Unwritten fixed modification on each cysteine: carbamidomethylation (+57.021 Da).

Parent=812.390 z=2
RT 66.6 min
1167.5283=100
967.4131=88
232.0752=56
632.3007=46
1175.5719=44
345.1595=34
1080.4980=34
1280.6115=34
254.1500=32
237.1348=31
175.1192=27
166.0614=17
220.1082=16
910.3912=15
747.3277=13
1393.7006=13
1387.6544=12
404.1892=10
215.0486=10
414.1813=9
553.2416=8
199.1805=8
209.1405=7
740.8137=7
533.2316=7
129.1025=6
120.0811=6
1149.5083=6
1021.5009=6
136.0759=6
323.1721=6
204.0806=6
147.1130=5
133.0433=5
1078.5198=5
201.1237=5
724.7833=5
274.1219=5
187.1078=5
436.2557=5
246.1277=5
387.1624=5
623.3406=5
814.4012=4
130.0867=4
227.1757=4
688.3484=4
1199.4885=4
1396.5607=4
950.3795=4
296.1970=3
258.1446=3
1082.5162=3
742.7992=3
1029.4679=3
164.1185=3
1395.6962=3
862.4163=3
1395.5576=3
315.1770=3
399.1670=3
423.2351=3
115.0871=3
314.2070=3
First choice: VHPDPGPWDSFLEK (90%)
Modifications: none; Chemical formula: C76H106N18O22; Calculated mass: 1622.7729 Da; Neutral mass: 1622.765 Da; Residues whose order the peaks leave open: V1-H2, P3-D4, P7-D9, S10-E13
Peak annotations: imm F = 120.0811, y(1)-18 = 129.1025, y(1)-17 = 130.0867, y(1) = 147.1130, a(2) = 209.1405, b(2) = 237.1348, y(2)-18 = 258.1446, y(5) = 623.3406, y(8) = 1021.5009, y(9) = 1078.5198, y(10) = 1175.5719, y(12) = 1387.6544
Likely co-fragmented peptide: ACLISLGYDVENDR, charge 2, m/z 812.89; its peaks: y(1) = 175.1192, b(2) = 232.0752, b(3) = 345.1595, y(3) = 404.1892, y(4) = 533.2316, y(5) = 632.3007, y(6) = 747.3277, y(7) = 910.3912, y(8) = 967.4131, y(9) = 1080.4980, y(10) = 1167.5283, y(11) = 1280.6115, y(12) = 1393.7006

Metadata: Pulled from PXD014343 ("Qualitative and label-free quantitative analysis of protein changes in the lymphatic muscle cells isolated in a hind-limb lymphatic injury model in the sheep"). The sample was prepared from Ovis aries. Primary lymphatic muscle cells (passages 5-7) lysed in 8 M urea/2% SDS/ammonium bicarbonate, sonicated, reduced, alkylated, trypsin digested; label-free LC-MS/MS on Q Exactive Plus (spectral counting and MS1 area). Sample details: material: primary lymphatic muscle cells (cultured); medium: DMEM high glucose with 10% fetal bovine serum; pooling: cells pooled from three sheep by leg of origin. The protein sample was treated with trypsin for digestion.